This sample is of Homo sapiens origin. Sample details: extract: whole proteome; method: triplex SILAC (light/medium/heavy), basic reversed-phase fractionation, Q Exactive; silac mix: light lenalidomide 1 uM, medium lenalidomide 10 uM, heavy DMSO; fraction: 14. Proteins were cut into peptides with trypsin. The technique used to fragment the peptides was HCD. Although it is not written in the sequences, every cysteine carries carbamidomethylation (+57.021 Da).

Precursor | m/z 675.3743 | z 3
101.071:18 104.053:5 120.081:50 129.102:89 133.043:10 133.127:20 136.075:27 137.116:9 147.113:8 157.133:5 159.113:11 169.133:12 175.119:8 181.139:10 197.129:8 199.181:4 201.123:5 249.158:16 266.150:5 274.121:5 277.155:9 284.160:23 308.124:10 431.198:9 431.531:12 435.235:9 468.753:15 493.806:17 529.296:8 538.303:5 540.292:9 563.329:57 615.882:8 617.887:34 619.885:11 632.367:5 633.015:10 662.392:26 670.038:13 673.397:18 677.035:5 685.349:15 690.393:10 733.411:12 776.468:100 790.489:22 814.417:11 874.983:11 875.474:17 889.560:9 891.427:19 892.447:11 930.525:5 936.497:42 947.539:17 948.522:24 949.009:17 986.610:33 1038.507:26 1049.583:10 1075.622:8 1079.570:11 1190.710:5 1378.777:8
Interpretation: KFGEAIGMGFPVKVPYRK (0.99)
PTMs: none
Intensity explained: 40%
Bonds covered: 11 of 17
Species: Homo sapiens
Labelled peaks: M immonium = 104.053; F immonium = 120.081; y1-H2O = 129.102; Y immonium = 136.075; y1 = 147.113; y8²⁺ = 493.806; y4 = 563.329; y5 = 662.392; y6 = 790.489; y16²⁺ = 874.983; y7 = 889.560; b9 = 891.427; y17²⁺ = 948.522; y8 = 986.610; b10 = 1038.507; y10 = 1190.710; y12 = 1378.777